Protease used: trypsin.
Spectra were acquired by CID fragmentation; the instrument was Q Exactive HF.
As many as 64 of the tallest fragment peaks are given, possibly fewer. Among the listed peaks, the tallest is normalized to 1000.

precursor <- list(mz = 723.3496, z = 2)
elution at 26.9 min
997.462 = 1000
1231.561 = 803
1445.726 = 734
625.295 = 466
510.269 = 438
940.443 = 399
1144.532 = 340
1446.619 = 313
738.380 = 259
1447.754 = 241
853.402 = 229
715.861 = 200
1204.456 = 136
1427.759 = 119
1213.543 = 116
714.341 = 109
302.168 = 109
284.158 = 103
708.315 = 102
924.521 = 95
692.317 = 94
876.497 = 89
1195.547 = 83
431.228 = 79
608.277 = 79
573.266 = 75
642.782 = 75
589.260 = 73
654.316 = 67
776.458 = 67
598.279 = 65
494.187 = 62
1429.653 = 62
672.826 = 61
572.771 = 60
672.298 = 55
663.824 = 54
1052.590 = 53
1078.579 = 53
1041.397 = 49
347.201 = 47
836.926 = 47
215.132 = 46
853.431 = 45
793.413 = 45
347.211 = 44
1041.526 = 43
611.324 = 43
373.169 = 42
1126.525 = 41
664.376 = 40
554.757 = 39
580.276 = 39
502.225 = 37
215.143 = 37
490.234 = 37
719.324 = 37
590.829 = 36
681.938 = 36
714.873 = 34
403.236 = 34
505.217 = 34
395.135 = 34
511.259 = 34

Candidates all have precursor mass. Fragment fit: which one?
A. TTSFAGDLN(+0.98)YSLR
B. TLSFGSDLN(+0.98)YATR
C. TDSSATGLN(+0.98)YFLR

The answer is TLSFGSDLN(+0.98)YATR, option B.

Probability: 99%
Assignments: 215.143 is b2; 284.158 is b3-H2O; 302.168 is b3; 347.201 is y3; 431.228 is b4-H2O; 490.234 is y9-H2O++; 510.269 is y4; 572.771 is y10++; 608.277 is y5-NH3; 625.295 is y5; 663.824 is y12-H2O++; 672.826 is y12++; 708.315 is b7; 714.341 is prec-H2O++; 738.380 is y6; 853.402 is y7; 940.443 is y8; 997.462 is y9; 1126.525 is y10-H2O; 1144.532 is y10; 1213.543 is y11-H2O; 1231.561 is y11